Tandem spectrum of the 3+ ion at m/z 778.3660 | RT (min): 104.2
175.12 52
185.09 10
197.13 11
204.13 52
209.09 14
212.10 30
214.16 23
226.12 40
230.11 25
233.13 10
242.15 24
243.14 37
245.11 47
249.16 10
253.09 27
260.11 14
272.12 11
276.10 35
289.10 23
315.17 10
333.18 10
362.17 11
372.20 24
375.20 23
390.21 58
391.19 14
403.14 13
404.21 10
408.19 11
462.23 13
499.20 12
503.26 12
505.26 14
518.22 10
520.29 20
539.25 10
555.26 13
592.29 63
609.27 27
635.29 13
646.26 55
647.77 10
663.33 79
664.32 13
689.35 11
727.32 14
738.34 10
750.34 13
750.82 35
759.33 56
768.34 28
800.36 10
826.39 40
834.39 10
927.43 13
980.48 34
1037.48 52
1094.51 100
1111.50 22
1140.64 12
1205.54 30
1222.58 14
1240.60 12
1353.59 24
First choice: NKFPYTTQMQGPNYASTAEGK
Certainty: 0.99
Modifications: none
Formula: C102H153N27O34S
Calculated monoisotopic mass: 2332.0794 Da
Matched intensity: 51%
Bonds covered: 13 of 20
Observed mass: 2332.076 Da
Cleavage: one end was not made by the enzyme
Residues the ladder does not order: N1-K2, P4-Q8, P12-N13, G20-K21
Identified fragments:
mz,ion
1094.51,y11
663.33,y7
592.29,y6
390.21,b3
204.13,y2
1037.48,y10
826.39,y8
226.12,b2-NH3
243.14,b2
980.48,b8
1205.54,y12-NH3
212.10,internal PN
230.11,internal TQ
372.20,b3-H2O
1353.59,y13
1111.50,b9
260.11,internal QM
1222.58,y12
505.26,y5
362.17,internal PYT
539.25,y11-NH3 2+
333.18,y3
404.21,y4
315.17,y3-H2O

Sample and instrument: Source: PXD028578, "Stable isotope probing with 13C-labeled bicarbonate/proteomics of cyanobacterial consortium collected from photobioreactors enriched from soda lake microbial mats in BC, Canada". Biological source: Phormidium sp. OSCR. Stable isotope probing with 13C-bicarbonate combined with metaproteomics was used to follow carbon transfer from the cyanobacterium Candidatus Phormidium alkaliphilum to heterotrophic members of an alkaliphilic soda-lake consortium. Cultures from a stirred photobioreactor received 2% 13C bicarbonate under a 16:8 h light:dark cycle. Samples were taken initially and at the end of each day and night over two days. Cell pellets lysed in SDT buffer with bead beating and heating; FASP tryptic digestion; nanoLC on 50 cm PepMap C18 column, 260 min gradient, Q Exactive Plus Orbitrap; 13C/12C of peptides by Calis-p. Sample conditions: material: cell pellet; treatment: 13C-bicarbonate (2% 13C); setting: stirred photobioreactor, 16:8 h light:dark. The proteins underwent trypsin digestion. Note that fragmentation was by HCD.